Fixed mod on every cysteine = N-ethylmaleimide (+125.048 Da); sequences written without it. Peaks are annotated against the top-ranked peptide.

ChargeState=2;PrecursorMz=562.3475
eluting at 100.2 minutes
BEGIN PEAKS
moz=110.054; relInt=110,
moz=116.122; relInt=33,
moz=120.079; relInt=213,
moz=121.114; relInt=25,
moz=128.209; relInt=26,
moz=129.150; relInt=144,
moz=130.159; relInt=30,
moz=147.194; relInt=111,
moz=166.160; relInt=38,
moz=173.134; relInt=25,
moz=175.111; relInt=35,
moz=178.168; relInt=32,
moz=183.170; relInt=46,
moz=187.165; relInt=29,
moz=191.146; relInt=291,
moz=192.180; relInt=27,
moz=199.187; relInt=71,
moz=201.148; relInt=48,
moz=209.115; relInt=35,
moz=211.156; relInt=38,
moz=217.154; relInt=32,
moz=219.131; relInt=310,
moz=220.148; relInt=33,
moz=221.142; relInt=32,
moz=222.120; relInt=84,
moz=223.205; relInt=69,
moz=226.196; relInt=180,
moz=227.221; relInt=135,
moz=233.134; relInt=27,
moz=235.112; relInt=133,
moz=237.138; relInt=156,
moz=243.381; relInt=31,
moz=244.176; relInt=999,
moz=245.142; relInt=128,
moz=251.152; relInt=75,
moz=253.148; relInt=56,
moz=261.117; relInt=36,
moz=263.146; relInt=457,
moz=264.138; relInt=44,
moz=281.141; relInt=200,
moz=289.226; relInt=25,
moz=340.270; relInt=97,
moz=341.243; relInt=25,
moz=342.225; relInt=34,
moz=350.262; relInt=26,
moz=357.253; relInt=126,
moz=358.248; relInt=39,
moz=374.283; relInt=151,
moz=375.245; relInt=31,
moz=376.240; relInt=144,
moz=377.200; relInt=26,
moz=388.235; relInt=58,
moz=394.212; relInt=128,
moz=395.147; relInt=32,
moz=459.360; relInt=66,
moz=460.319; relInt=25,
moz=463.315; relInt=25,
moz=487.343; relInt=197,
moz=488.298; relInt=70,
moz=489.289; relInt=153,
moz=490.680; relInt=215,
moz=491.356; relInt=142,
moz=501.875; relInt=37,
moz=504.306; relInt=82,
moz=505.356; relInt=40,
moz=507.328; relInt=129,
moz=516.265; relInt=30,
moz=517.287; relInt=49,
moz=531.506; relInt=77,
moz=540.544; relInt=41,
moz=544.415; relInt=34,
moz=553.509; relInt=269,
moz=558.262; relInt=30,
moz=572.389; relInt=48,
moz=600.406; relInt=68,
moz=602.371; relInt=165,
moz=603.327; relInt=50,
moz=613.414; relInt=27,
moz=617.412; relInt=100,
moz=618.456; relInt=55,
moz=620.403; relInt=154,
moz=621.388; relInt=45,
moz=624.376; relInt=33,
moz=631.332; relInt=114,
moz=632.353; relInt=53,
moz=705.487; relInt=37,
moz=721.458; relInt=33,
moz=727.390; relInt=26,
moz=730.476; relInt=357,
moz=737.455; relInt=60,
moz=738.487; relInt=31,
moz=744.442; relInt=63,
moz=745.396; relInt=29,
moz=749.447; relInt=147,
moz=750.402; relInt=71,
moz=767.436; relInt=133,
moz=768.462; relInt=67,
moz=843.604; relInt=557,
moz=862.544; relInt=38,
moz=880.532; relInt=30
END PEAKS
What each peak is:
y3: 357.253
y4: 504.306
y5: 617.412
y6: 730.476
b3: 394.212
b6: 767.436
b7: 880.532
b8(2+): 489.289
b4-18(2+): 245.142
b5-18: 602.371
b6-18: 749.447
b7-18: 862.544
Imm-F: 120.079
Top candidate: [+42.0106]-THILLFLPK
ID confidence: 0.85
Not ruled out: n/a
Mods: acetylation on the N-terminus
Molecular formula: C56H90N12O12
Calculated monoisotopic mass: 1122.6801 Da
Precursor mass error: +0.3 ppm
Backbone bonds with an ion: 6 of 8
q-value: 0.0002
Neutral mass: 1122.680 Da
Order not fixed by the main ion series: T1-I3

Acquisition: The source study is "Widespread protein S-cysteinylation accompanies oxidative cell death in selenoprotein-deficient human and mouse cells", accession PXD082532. Organisms in this study: Homo sapiens and Mus musculus. Sample details: extract: in-gel tryptic digest. Enzymatic digestion was performed using trypsin. These are HCD spectra acquired on Orbitrap Fusion Lumos.